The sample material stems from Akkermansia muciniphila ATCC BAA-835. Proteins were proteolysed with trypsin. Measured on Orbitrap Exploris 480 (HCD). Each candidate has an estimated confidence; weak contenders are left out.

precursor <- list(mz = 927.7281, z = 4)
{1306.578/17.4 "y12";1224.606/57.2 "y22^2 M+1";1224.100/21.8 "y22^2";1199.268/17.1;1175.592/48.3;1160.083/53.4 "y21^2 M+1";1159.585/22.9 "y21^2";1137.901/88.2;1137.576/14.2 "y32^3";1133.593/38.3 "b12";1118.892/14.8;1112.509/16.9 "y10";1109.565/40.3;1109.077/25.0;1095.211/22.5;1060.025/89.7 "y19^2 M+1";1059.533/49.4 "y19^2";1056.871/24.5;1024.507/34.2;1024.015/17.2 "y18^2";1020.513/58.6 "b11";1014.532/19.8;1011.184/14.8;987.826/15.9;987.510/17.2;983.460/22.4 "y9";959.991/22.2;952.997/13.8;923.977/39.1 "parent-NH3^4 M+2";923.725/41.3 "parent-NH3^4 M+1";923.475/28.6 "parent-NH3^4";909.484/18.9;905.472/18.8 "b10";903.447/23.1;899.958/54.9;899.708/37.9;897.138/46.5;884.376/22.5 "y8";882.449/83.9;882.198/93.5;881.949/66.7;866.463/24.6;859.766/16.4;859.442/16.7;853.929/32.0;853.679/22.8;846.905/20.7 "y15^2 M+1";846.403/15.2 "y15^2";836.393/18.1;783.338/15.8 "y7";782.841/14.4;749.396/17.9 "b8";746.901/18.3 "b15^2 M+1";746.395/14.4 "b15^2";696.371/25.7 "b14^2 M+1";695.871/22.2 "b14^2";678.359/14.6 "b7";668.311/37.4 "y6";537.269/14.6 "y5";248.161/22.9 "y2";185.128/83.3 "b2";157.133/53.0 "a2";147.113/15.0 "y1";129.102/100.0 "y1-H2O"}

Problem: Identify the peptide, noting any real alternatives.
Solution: IAIGADHAGVDLKETVAELLKAWGHEVTDMGTMTK
Reliability: very strong

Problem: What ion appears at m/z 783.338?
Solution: m/z: 783.338 | Ion: y7 | Description: the last 7 residues (DMGTMTK), charge 1+

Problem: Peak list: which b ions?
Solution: b2, b7, b8, b10, b11, b12, b14 and b15.

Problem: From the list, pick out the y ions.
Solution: y1, y2, y5, y6, y7, y8, y9, y10, y12, y15, y18, y19, y21, y22 and y32.